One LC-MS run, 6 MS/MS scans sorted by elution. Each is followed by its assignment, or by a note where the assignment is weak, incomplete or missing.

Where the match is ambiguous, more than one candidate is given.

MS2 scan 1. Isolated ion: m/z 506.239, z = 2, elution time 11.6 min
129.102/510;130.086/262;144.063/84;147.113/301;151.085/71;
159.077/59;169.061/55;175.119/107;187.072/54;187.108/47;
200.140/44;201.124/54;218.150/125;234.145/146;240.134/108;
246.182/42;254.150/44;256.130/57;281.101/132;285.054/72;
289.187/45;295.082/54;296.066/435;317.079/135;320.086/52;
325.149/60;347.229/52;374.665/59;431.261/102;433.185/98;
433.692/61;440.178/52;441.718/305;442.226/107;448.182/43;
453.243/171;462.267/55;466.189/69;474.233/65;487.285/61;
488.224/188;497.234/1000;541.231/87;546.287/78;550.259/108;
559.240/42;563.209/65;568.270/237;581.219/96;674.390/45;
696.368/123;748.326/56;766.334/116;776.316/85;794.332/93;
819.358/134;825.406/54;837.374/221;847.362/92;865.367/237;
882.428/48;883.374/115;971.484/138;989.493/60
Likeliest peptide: EGEKDAAAAK plus a sodium ion in place of a proton (+21.982 Da), site not determined
How sure: 90%
Observed mass: 1010.463 Da
Annotated peaks:
129.102,y(1)-H2O
130.086,y(1)-NH3
147.113,y(1)
159.077,a(2)
169.061,b(2)-H2O
187.072,b(2)
200.140,y(2)-H2O
201.124,y(2)-NH3
218.150,y(2)
289.187,y(3)
320.086,b(3)-H2O
431.261,y(5)
433.185,b(9)(2+)
441.718,y(9)(2+)
448.182,b(4)-H2O
466.189,b(4)
497.234,p-H2O(2+)
546.287,y(6)
563.209,b(5)-H2O
581.219,b(5)
674.390,y(7)
766.334,a(8)
776.316,b(8)-H2O
794.332,b(8)
825.406,y(8)
837.374,a(9)
847.362,b(9)-H2O
865.367,b(9)
882.428,y(9)

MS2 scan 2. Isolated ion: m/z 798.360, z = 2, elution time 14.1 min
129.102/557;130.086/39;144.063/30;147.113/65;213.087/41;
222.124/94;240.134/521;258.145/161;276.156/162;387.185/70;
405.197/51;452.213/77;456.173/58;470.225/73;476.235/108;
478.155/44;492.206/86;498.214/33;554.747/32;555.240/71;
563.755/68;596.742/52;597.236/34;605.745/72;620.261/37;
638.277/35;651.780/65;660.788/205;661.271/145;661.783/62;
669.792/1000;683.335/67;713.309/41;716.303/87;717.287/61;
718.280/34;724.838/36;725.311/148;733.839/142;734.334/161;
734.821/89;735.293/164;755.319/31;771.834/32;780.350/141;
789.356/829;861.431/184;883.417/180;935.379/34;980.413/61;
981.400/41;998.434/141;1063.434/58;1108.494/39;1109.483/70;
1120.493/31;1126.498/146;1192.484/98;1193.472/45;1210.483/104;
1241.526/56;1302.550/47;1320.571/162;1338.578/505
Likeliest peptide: EKPDQDAEGKAEEK, carrying a sodium ion in place of a proton (+21.982 Da) at an undetermined site
How sure: 90%
Observed mass: 1594.705 Da
Annotated peaks:
129.102,y(1)-H2O
130.086,y(1)-NH3
147.113,y(1)
213.087,int(PD)
240.134,b(2)-H2O
258.145,b(2)
276.156,y(2)
387.185,y(3)-H2O
405.197,y(3)
452.213,b(4)-H2O
470.225,b(4)
476.235,y(4)
478.155,int(PDQD(+21.98))
554.747,y(10)-H2O(2+)
555.240,y(10)-NH3(2+)
563.755,y(10)(2+)
651.780,b(12)-H2O(2+)
660.788,b(12)(2+)
669.792,y(12)(2+)
716.303,b(13)-H2O(2+)
717.287,b(6)-H2O
724.838,y(13)-H2O(2+)
725.311,b(13)(2+)
733.839,y(13)(2+)
734.334,y(13)(2+) M+1
735.293,b(6)
789.356,p-H2O(2+)
861.431,y(8)
935.379,b(8)
998.434,y(9)
1108.494,y(10)-H2O
1109.483,y(10)-NH3
1120.493,b(10)
1126.498,y(10)
1241.526,y(11)
1302.550,b(12)-H2O
1320.571,b(12)
1338.578,y(12)

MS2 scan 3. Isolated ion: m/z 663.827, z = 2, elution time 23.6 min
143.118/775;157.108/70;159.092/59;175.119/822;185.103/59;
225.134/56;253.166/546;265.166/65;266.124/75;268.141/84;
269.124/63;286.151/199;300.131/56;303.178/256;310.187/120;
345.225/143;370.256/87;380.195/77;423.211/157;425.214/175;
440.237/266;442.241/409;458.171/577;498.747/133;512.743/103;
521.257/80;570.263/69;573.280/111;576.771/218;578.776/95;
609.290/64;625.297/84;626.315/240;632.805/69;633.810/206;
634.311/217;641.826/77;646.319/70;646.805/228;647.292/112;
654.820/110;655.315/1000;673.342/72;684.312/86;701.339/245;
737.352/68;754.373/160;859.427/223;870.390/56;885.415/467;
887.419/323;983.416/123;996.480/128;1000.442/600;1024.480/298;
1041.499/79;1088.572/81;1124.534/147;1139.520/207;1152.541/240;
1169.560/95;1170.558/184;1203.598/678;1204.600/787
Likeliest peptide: (+57.02)-IRDMQWHQR
How sure: 85%
Formula: C56H87N21O15S
Explained intensity: 63%
Bonds covered: 8 of 8
Observed mass: 1325.639 Da
Annotated peaks:
143.118,a(1)
157.108,y(1)-H2O
159.092,imm. W
175.119,y(1)
266.124,int(HQ)
286.151,y(2)-NH3
303.178,y(2)
310.187,b(2)-NH3
423.211,y(3)-NH3
425.214,b(3)-NH3
440.237,y(3)
442.241,b(3)
512.743,b(7)(2+)
570.263,y(8)-NH3(2+)
573.280,b(4)
576.771,b(8)(2+)
578.776,y(8)(2+)
609.290,y(4)-NH3
626.315,y(4)
654.820,p-H2O(2+)
655.315,p-NH3(2+)
673.342,a(5)
684.312,b(5)-NH3
701.339,b(5)
737.352,y(5)-NH3
754.373,y(5)
859.427,a(6)
870.390,b(6)-NH3
885.415,y(6)
887.419,b(6)
983.416,y(7)-NH3
996.480,a(7)
1000.442,y(7)
1024.480,b(7)
1139.520,y(8)-NH3
1152.541,b(8)

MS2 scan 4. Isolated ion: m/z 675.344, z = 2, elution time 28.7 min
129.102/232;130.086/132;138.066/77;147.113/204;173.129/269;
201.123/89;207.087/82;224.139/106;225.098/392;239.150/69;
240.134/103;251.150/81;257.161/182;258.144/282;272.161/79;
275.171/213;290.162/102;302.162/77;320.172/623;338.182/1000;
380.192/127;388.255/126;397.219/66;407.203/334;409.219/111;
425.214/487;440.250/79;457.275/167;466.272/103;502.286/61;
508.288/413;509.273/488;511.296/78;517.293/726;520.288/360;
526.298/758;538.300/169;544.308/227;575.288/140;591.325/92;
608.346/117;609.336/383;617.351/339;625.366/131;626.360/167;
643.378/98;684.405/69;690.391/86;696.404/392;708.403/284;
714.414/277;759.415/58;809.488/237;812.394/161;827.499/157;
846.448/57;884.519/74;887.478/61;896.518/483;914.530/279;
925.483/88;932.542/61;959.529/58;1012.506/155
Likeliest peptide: SLHSIAVSS(+79.97)IQK
How sure: 75%
Alternatives: SLHSIAVS(+79.97)SIQK (prob. 20%)
Observed mass: 1348.673 Da
Annotated peaks (first sequence):
129.102,y(1)-H2O
130.086,y(1)-NH3
147.113,y(1)
173.129,a(2)
201.123,b(2)
207.087,int(HS-H2O)
225.098,int(HS)
251.150,int(LH)
257.161,y(2)-H2O
258.144,y(2)-NH3
272.161,int(SIA)
275.171,y(2)
320.172,b(3)-H2O
338.182,b(3)
388.255,y(3)
397.219,a(4)
407.203,b(4)-H2O
409.219,int(HSIA)
425.214,b(4)
457.275,y(4)-H3PO4
520.288,b(5)-H2O
526.298,y(10)-H3PO4(2+)
538.300,b(5)
544.308,y(5)-H3PO4
575.288,y(10)(2+)
591.325,b(6)-H2O
609.336,b(6)
626.360,p-H3PO4(2+)
643.378,y(6)-H3PO4
690.391,b(7)-H2O
708.403,b(7)
714.414,y(7)-H3PO4
812.394,y(7)
827.499,y(8)-H3PO4
914.530,y(9)-H3PO4
925.483,y(8)
1012.506,y(9)

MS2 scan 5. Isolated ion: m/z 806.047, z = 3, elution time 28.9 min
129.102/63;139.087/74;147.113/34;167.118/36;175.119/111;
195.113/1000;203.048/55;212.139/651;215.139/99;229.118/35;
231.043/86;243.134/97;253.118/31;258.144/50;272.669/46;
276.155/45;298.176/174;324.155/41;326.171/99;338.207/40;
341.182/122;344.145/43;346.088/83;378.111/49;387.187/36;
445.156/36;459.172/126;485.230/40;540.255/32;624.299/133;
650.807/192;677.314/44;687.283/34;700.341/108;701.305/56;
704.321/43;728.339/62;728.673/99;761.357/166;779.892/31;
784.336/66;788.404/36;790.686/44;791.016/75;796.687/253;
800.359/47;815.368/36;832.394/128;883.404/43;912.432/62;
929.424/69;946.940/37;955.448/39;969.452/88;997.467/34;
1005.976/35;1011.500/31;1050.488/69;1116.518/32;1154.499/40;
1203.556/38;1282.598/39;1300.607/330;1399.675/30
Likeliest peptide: (+57.02)-KMEIIDDDVPSFHAHGYQEK
How sure: 40%
Alternatives: KM(+57.02)EIIDDDVPSFHAHGYQEK (prob. 25%)
Observed mass: 2415.119 Da
Annotated peaks (first sequence):
129.102,y(1)-H2O
147.113,y(1)
258.144,y(2)-H2O
276.155,y(2)
344.145,int(IDD)
346.088,int(DDD)
387.187,y(3)-NH3
445.156,int(DDDV)
459.172,int(IDDD)
485.230,y(8)(2+)
540.255,int(PSFHA)
624.299,y(5)
650.807,b(11)(2+)
677.314,int(PSFHAH)
700.341,y(12)(2+)
761.357,y(6)
815.368,y(14)(2+)
832.394,y(7)
929.424,y(16)(2+)
969.452,y(8)
1050.488,y(18)(2+)
1116.518,b(9)
1203.556,y(10)
1282.598,b(11)-H2O
1300.607,b(11)
1399.675,y(12)

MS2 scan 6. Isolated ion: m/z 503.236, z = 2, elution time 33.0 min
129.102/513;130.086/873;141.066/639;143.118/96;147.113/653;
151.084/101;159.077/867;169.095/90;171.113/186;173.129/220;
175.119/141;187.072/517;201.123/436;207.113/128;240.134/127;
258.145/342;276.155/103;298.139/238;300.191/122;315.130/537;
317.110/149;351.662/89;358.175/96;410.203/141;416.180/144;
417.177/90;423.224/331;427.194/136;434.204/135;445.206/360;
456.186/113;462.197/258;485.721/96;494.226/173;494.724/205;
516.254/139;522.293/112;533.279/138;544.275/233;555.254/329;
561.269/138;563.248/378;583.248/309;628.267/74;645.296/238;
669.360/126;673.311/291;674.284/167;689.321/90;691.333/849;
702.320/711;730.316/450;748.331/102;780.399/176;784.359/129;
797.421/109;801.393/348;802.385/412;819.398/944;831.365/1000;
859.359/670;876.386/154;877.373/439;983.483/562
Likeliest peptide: unknown
Observed mass: 1004.457 Da

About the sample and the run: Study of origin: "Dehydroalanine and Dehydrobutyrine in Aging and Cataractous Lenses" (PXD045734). Organism(s): Homo sapiens. Experimental condition: material: lens fiber cells; extract: urea-insoluble fraction. The enzyme used for digestion was trypsin. Fragment spectra were generated by HCD and measured on Q Exactive.